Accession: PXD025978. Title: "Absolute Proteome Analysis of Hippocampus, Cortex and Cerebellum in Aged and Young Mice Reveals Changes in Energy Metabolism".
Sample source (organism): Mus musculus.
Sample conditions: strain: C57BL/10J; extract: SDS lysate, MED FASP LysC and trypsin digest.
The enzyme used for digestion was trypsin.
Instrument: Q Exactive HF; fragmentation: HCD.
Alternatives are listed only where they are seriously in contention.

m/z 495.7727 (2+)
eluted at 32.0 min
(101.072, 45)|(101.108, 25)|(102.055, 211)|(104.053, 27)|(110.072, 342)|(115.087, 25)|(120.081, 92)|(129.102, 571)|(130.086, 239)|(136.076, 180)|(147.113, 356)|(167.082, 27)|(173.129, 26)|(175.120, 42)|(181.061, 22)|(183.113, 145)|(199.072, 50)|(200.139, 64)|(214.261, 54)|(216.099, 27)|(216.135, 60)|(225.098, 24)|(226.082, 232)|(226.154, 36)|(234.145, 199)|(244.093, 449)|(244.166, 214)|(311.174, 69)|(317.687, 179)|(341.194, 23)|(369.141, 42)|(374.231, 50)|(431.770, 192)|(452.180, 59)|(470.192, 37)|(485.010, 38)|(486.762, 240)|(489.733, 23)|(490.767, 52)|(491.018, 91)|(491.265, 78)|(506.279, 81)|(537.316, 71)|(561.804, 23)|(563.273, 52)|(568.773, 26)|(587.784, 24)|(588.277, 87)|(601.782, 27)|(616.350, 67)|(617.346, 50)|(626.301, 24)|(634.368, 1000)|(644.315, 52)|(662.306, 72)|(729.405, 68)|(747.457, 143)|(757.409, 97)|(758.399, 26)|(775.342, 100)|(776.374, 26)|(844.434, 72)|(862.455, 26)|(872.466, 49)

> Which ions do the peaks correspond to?
m/z 147.113: y(1)
m/z 537.316: y(4)
m/z 634.368: y(5)
m/z 317.687: y(5)^2
m/z 747.457: y(6)
m/z 374.231: y(6)^2
m/z 244.093: b(2)
m/z 844.434: b(7)
m/z 129.102: y(1)-H2O
m/z 130.086: y(1)-NH3
m/z 616.350: y(5)-H2O
m/z 617.346: y(5)-NH3
m/z 226.082: b(2)-H2O
m/z 102.055: a(1)
m/z 216.099: a(2)
m/z 486.762: precursor-H2O^2
m/z 341.194: internal PSR
m/z 101.108: imm. K
m/z 120.081: imm. F

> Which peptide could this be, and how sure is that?
* ENLPSRFK - 0.95